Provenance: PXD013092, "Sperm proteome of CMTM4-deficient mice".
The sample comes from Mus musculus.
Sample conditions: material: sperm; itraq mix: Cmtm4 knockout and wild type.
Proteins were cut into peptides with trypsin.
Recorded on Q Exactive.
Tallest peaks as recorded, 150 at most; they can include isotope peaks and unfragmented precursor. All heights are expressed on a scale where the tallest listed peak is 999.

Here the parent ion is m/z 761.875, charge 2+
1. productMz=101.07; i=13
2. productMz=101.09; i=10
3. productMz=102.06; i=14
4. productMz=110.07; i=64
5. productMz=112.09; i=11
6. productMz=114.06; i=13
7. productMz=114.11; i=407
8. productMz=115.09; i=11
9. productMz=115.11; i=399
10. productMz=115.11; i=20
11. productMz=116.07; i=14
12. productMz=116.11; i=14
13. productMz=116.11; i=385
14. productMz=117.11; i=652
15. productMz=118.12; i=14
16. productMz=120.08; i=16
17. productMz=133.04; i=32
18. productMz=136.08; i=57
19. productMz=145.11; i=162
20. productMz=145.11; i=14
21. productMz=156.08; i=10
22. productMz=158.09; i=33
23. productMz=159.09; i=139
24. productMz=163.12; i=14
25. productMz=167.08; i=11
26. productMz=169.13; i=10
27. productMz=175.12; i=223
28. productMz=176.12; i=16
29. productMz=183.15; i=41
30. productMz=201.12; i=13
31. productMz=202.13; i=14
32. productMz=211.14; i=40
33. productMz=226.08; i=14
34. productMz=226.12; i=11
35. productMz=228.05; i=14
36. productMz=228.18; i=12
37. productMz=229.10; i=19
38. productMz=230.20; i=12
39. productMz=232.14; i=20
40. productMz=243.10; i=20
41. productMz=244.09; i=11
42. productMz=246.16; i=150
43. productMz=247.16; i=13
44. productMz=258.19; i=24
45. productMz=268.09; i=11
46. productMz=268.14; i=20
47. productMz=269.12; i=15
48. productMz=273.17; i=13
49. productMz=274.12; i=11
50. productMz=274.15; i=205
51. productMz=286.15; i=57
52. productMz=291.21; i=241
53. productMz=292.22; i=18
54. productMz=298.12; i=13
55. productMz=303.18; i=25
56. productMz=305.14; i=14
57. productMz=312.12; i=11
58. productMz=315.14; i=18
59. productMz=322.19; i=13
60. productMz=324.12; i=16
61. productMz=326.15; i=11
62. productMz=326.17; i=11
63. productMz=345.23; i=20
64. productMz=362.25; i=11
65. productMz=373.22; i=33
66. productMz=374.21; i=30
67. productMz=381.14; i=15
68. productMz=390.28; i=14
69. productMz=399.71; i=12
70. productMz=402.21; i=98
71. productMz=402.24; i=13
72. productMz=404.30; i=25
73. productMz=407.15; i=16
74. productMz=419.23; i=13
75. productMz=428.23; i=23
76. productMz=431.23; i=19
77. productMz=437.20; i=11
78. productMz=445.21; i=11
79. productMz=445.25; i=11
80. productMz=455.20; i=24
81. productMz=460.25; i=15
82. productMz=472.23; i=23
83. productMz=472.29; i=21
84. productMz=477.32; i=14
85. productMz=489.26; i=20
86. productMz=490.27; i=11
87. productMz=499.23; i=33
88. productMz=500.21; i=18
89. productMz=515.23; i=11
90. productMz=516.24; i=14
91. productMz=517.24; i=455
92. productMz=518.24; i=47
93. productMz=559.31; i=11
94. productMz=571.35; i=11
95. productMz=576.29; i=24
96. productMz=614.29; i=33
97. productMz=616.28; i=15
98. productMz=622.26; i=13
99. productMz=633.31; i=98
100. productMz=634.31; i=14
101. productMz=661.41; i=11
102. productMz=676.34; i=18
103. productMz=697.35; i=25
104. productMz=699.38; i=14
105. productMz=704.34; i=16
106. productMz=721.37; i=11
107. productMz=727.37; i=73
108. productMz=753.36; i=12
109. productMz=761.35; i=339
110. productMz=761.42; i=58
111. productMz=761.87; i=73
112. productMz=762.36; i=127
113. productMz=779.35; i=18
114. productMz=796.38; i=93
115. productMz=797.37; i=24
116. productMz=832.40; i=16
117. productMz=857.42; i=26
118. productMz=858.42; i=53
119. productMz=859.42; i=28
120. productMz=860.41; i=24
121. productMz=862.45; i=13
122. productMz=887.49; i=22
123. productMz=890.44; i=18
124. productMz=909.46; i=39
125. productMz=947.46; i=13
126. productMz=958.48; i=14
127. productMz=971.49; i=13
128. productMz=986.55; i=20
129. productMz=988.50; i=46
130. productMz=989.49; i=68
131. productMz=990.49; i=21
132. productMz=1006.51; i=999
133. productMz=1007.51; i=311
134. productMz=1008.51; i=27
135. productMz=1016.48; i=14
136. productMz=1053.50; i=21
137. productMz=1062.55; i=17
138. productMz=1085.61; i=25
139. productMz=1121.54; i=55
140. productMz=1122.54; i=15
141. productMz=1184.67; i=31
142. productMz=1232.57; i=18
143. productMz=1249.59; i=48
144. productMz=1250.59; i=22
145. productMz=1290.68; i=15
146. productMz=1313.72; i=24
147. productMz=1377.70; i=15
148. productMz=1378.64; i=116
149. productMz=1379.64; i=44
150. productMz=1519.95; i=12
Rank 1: (+144.10)-EQDPLYGSWQR
Confidence in the match: very high, 99%
Mods: an iTRAQ 4-plex tag on the N-terminus | Theoretical neutral mass: 1521.7334 Da | Intensity explained: 73% | Cleavages seen: 10 of 10 | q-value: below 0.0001 | Protein match: Major facilitator superfamily domain-containing protein 10 (Mfsd10, Q9D2V8) | Neutral mass: 1521.735 Da
What each peak is:
m/z 175.12: y1+
m/z 303.18: y2+
m/z 489.26: y3+
m/z 576.29: y4+
m/z 633.31: y5+
m/z 796.38: y6+
m/z 909.46: y7+
m/z 1006.51: y8+
m/z 1121.54: y9+
m/z 1249.59: y10+
m/z 274.15: b1+
m/z 402.21: b2+
m/z 517.24: b3+
m/z 614.29: b4+
m/z 727.37: b5+
m/z 890.44: b6+
m/z 947.46: b7+
m/z 158.09: y1-NH3+
m/z 286.15: y2-NH3+
m/z 472.23: y3-NH3+
m/z 616.28: y5-NH3+
m/z 779.35: y6-NH3+
m/z 988.50: y8-H2O+
m/z 989.49: y8-NH3+
m/z 1232.57: y10-NH3+
m/z 499.23: b3-H2O+
m/z 500.21: b3-NH3+
m/z 1016.48: b8-H2O+
m/z 246.16: a1+
m/z 374.21: a2+
m/z 699.38: a5+
m/z 753.36: parent-NH3++
m/z 761.87: parent++
m/z 183.15: internal-PL-CO
m/z 211.14: internal-PL
m/z 244.09: internal-QD
m/z 274.12: internal-SW
m/z 315.14: internal-WQ
m/z 326.17: internal-DPL
m/z 431.23: internal-PLYG
m/z 704.34: internal-PLYGSW
m/z 101.07: imm(Q)
m/z 102.06: imm(E)
m/z 112.09: imm(R-NH3)
m/z 136.08: imm(Y)
m/z 159.09: imm(W)
m/z 145.11: cleaved tag
m/z 114.11: reporter ion
m/z 115.11: reporter ion
m/z 115.11: reporter ion
m/z 116.11: reporter ion
m/z 116.11: reporter ion
m/z 117.11: reporter ion
m/z 118.12: reporter ion isotope
m/z 176.12: y1+ isotope
m/z 247.16: a1+ isotope
m/z 518.24: b3+ isotope
m/z 634.31: y5+ isotope
m/z 797.37: y6+ isotope
m/z 990.49: y8-NH3+ isotope
m/z 1007.51: y8+ isotope
m/z 1008.51: y8+ 2nd isotope
m/z 1122.54: y9+ isotope
m/z 1250.59: y10+ isotope